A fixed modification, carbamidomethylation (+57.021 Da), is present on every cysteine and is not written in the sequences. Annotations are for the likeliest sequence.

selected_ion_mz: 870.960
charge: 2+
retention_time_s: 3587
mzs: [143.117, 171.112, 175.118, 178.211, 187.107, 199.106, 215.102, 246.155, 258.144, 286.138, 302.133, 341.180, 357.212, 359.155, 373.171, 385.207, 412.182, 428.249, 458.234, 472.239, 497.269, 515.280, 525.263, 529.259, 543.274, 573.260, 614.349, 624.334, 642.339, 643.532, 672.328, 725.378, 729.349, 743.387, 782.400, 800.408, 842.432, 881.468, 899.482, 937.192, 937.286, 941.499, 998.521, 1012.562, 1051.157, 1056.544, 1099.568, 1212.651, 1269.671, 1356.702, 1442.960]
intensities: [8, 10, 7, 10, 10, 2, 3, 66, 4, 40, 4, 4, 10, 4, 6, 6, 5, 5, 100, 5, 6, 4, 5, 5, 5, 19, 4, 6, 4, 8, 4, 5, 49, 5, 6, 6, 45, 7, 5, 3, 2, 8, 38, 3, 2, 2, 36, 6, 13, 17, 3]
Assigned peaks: a2+ (143.117), b2+ (171.112), y1+ (175.118), internal-VS (187.107), internal-DV (215.102), y2+ (246.155), a3+ (258.144), b3+ (286.138), internal-DVS (302.133), a4+ (357.212), internal-DVSG (359.155), b4+ (385.207), y4+ (458.234), b5+ (472.239), b6+ (529.259), y5+ (573.260), a7+ (614.349), b7-H2O+ (624.334), b7+ (642.339), y6+ (672.328), b8-H2O+ (725.378), y7+ (729.349), b8+ (743.387), b9-H2O+ (782.400), b9+ (800.408), y8+ (842.432), b10-H2O+ (881.468), b10+ (899.482), y9+ (941.499), y10+ (998.521), b11+ (1012.562), y11+ (1099.568), y12+ (1212.651), y13+ (1269.671), y14+ (1356.702)
Suggested sequence: GLDVSGLTGVIGVDPDAR
Confidence in the match: near certain, 99%
Modifications: none; Molecular formula: C74H125N21O27; Bond coverage: 15 of 17; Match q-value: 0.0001; Measured neutral mass: 1739.905 Da

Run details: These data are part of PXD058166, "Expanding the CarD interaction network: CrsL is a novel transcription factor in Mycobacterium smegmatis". Source organism: Mycolicibacterium smegmatis. Experimental condition: material: cells; genotype: ApeB-FLAG; treatment: anhydrotetracycline induction; dose: 10 ng/mL anhydrotetracycline; time: stationary phase (24 h); medium: Middlebrook 7H9 with 0.2% glycerol and 0.05% Tween 80; extract: anti-FLAG immunoprecipitation eluate. Digestion: trypsin. Acquisition details: instrument Orbitrap Fusion Lumos, fragmentation HCD.